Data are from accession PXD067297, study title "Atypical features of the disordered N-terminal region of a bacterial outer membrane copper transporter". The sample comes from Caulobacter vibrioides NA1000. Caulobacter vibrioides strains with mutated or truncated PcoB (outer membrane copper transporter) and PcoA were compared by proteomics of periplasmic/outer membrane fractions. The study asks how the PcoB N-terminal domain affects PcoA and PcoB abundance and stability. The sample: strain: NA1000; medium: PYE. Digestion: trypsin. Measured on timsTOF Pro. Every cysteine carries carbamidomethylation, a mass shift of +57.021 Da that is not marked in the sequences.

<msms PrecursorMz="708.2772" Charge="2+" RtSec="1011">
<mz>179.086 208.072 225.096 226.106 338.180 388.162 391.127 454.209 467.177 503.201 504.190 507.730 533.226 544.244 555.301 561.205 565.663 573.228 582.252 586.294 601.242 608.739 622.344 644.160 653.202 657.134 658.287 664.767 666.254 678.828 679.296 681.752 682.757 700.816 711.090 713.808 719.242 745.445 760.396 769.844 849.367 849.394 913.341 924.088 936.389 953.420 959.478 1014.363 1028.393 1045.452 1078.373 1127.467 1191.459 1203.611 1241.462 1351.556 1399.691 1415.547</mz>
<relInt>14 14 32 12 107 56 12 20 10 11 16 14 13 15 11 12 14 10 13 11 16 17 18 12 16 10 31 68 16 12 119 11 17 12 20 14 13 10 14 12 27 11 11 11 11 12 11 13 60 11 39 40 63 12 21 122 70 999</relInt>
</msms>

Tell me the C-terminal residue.
Arginine, symbol R.

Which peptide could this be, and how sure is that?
{"SHYDM(ox)SPEDYR": "very strong"}

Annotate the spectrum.
y2 = 338.180, y4 = 582.252, y5 = 679.296, y8 = 1028.393, y9 = 1191.459, y10++ = 664.767, b2 = 225.096, b3 = 388.162, b9 = 1078.373, b10 = 1241.462, y7-CH4SO = 849.367, y9-CH4SO = 1127.467, b6-H2O = 719.242, parent = 1415.547

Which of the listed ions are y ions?
y2, y4, y5, y8, y9 and y10.

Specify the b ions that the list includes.
b2, b3, b9 and b10.

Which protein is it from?
ROS/MUCR transcriptional regulator (CCNA_01418, A0A0H3C7B0), residues 101 to 111.

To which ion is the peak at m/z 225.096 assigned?
The peak at m/z 225.096 is assigned to b2, which represents the first 2 residues (SH), charge 1+.